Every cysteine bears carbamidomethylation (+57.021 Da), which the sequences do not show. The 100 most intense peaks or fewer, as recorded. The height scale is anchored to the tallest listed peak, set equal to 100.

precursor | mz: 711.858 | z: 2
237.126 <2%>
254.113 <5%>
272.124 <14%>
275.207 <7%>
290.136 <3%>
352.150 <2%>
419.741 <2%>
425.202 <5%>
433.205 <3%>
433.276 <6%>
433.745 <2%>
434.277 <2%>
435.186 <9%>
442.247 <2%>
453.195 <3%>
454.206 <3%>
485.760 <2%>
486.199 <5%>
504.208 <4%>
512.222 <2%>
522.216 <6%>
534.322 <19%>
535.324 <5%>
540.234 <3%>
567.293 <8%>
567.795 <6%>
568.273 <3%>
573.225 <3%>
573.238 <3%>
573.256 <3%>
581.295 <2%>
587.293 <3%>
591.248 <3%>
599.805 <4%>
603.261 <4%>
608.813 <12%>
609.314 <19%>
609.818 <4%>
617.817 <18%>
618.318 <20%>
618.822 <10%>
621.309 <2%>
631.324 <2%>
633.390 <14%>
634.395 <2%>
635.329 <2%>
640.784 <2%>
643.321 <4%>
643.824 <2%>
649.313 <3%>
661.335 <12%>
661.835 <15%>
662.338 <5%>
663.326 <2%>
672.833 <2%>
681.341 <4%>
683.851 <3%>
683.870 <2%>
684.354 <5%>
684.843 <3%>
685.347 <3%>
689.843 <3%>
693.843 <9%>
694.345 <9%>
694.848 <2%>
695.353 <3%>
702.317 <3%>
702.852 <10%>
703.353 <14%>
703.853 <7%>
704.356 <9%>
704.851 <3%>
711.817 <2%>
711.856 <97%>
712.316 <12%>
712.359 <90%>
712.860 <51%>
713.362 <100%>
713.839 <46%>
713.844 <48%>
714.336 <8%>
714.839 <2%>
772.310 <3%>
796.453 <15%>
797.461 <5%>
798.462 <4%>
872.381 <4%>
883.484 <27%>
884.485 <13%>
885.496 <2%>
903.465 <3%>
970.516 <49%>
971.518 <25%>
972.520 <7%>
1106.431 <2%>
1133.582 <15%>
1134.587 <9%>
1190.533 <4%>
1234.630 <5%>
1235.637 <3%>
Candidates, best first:
- TSTYSSYVTSAKK, probability 99%
Bond coverage: 10 of 12
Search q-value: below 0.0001
Precursor neutral mass: 1421.701 Da
Fragment matches: 275.207 y2, 433.276 y4, 534.322 y5, 633.390 y6, 796.453 y7, 883.484 y8, 442.247 y8++, 970.516 y9, 485.760 y9++, 1133.582 y10, 567.293 y10++, 1234.630 y11, 617.817 y11++, 661.335 y12++, 290.136 b3, 453.195 b4, 540.234 b5, 608.813 y11-H2O++, 272.124 b3-H2O, 435.186 b4-H2O, 522.216 b5-H2O, 772.310 b7-H2O, 425.202 a4, 702.852 precursor-H2O++, 711.856 precursor++, 352.150 internal-STY, 434.277 y4 isotope, 535.324 y5 isotope, 567.795 y10++ isotope, 618.318 y11++ isotope, 618.822 y11++ 2nd isotope, 634.395 y6 isotope, 661.835 y12++ isotope, 662.338 y12++ 2nd isotope, 703.353 precursor-H2O++ isotope, 703.853 precursor-H2O++ 2nd isotope, 704.356 precursor-H2O++ 3rd isotope, 712.359 precursor++ isotope, 712.860 precursor++ 2nd isotope, 797.461 y7 isotope, 798.462 y7 2nd isotope, 884.485 y8 isotope, 885.496 y8 2nd isotope, 971.518 y9 isotope, 972.520 y9 2nd isotope, 1134.587 y10 isotope, 1235.637 y11 isotope

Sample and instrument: Taxon: Flavobacterium sp. F52. Sample details: strain: DSM2064 (UW101); material: whole cells; medium: minimal A medium with xyloglucan. The protease here was trypsin. The data come from Orbitrap Fusion.